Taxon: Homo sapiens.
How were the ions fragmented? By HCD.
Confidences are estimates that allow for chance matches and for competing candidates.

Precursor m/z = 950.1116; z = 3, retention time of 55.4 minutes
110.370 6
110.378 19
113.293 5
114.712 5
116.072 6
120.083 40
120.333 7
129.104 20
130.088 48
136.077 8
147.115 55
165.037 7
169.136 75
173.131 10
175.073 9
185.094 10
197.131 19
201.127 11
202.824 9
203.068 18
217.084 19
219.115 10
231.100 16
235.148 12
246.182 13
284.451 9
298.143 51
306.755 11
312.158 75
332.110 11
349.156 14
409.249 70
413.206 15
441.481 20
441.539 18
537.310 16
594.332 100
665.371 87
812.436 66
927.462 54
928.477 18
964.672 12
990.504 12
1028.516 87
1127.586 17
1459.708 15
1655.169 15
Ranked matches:
#1 SLPVC[Carbamidomethyl]PVDASGC[Carbamidomethyl]FTTEVTDFAGQYVK (prob. 90%)
Mods: carbamidomethylation on C5 and carbamidomethylation on C12 | Molecular formula: C125H190N30O42S2 | Precursor error: +1.2 ppm | Intensity explained: 74% | Cleavages seen: 11 of 25 | Order not shown by the fragments: S1-L2, P3-E16
Peak labels: {"147.115": "y1", "246.182": "y2", "409.249": "y3", "537.310": "y4", "594.332": "y5", "665.371": "y6", "812.436": "y7", "927.462": "y8", "1028.516": "y9", "1127.586": "y10", "201.127": "b2", "129.104": "y1-H2O", "130.088": "y1-NH3", "173.131": "a2", "169.136": "internal PV-CO", "197.131": "internal PV", "217.084": "internal TD", "219.115": "internal FA", "231.100": "internal TE", "312.158": "internal PVD", "349.156": "internal GQY", "120.083": "imm(F)", "136.077": "imm(Y)"}